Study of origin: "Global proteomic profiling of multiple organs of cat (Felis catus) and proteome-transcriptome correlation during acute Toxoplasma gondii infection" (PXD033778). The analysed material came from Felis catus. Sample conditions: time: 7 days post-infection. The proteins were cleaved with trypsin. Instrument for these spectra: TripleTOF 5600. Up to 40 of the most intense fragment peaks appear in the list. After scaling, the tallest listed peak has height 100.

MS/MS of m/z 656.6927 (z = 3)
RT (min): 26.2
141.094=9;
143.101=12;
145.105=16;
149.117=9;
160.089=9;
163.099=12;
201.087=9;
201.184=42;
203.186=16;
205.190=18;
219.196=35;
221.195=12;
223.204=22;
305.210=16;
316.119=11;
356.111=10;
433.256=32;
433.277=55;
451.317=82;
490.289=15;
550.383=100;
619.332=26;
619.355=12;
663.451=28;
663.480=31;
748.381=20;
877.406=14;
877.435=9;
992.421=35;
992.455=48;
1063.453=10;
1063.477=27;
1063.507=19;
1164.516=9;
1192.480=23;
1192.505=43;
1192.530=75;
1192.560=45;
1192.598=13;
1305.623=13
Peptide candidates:
1) [iTRAQ8plex]-QGEEEDAEIIVK[iTRAQ8plex] (confidence 99%)
Modified residues: an iTRAQ 8-plex tag on the N-terminus and an iTRAQ 8-plex tag on K12 | Chemical formula: C71[13C]14H142N20[15N]2O30 | Matched intensity: 51% | Cleavages seen: 11 of 11 | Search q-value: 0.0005 | Protein: Poly(U)-binding-splicing factor PUF60 (PUF60, A0ABI7VSR7) | Species: Felis catus | Neutral mass: 1967.056 Da | Residues the ladder does not order: none
Peak identities: {"AE internal": 201.087, "whole tag": 305.210, "b1": 433.277, "y1": 451.317, "b2": 490.289, "y2": 550.383, "b3": 619.332, "y3": 663.480, "b4": 748.381, "b5": 877.406, "b6": 992.455, "b7": 1063.477, "b8": 1192.530, "b9": 1305.623}